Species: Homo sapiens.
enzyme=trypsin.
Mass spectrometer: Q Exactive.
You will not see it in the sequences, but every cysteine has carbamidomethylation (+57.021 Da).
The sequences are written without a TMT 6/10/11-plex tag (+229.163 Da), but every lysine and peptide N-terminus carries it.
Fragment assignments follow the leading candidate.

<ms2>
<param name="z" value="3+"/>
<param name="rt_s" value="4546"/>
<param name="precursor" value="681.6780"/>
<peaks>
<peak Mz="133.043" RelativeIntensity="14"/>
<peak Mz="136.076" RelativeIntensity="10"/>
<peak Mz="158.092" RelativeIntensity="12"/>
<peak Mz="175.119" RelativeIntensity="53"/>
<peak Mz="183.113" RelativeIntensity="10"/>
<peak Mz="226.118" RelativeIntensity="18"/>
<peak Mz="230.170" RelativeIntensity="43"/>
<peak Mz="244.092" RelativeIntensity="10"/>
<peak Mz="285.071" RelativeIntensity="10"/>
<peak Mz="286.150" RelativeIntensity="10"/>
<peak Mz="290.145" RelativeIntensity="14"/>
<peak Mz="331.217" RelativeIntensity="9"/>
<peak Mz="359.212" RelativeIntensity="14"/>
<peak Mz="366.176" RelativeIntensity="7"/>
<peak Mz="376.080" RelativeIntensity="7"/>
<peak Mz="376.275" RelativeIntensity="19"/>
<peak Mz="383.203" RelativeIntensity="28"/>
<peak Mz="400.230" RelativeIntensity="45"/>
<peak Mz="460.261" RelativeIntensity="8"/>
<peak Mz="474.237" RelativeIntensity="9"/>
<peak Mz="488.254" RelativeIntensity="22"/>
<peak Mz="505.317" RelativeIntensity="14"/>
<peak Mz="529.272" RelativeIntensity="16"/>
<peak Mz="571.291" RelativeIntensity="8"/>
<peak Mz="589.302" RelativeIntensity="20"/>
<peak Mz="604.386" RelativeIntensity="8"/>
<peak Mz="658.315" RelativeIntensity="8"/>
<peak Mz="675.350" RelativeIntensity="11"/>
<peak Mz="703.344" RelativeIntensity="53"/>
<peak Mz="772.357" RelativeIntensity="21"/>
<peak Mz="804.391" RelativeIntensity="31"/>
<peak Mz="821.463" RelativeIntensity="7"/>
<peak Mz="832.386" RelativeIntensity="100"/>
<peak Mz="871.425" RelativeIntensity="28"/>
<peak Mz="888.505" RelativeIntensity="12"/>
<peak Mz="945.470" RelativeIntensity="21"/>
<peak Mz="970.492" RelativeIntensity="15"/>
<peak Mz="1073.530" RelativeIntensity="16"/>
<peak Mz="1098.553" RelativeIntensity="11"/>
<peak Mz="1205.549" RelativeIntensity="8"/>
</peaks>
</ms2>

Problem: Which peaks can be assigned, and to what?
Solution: 175.119 = y1+ +R; 400.230 = y3+ +PQ; 529.272 = y4+ +E; 658.315 = y5+ +E; 772.357 = y6+ +N; 871.425 = y7+ +V; 970.492 = y8+ +V; 1098.553 = y9+ +Q; 359.212 = b1+ +E; 488.254 = b2+ +E; 589.302 = b3+ +T; 703.344 = b4+ +N; 832.386 = b5+ +E; 945.470 = b6+ +I; 1073.530 = b7+ +Q; 158.092 = y1-NH3+; 286.150 = y2-NH3+; 383.203 = y3-NH3+; 571.291 = b3-H2O+; 331.217 = a1+; 460.261 = a2+; 675.350 = a4+; 804.391 = a5+; 226.118 = internal-PQ; 244.092 = internal-NE; 230.170 = whole tag

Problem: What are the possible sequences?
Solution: EETNEIQVVNEEPQR 0.99

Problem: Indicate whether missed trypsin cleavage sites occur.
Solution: None.

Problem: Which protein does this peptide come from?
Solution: Golgi membrane protein 1 (GOLM1, Q8NBJ4), residues 253 to 267.

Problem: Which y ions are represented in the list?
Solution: y1, y3, y4, y5, y6, y7, y8 and y9.

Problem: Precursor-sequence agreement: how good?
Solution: Using the theoretical m/z of 681.6779, one obtains an error of +0.1 ppm.